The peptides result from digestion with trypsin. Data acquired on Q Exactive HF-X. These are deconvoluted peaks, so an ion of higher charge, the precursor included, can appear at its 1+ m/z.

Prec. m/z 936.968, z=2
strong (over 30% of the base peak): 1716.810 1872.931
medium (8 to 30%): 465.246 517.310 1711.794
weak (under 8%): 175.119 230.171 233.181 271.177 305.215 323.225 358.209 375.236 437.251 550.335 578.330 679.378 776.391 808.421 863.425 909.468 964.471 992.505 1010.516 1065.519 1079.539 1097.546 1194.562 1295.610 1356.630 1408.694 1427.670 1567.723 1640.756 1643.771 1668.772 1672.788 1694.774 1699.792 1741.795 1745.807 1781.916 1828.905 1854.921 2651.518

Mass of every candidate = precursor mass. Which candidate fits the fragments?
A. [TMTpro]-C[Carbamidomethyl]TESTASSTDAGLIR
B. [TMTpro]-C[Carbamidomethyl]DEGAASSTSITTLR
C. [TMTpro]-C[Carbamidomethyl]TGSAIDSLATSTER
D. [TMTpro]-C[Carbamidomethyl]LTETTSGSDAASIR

D fits best. The matched b and y ions number 3 for A, 3 for B, 3 for C and 19 for D.

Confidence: 0.99
Fragment assignments: y1 (175.119), y2-NH3 (271.177), intact tag (305.215), y3-NH3 (358.209), y3 (375.236), a1 (437.251), b1 (465.246), y5 (517.310), a2 (550.335), b2 (578.330), b3 (679.378), y8 (776.391), b4 (808.421), y9 (863.425), b5 (909.468), y10 (964.471), b6-H2O (992.505), b6 (1010.516), y11 (1065.519), b7-H2O (1079.539), b7 (1097.546), y12 (1194.562), y13 (1295.610), b10 (1356.630), y14 (1408.694), b11 (1427.670), b13-H2O (1567.723), prec (1872.931)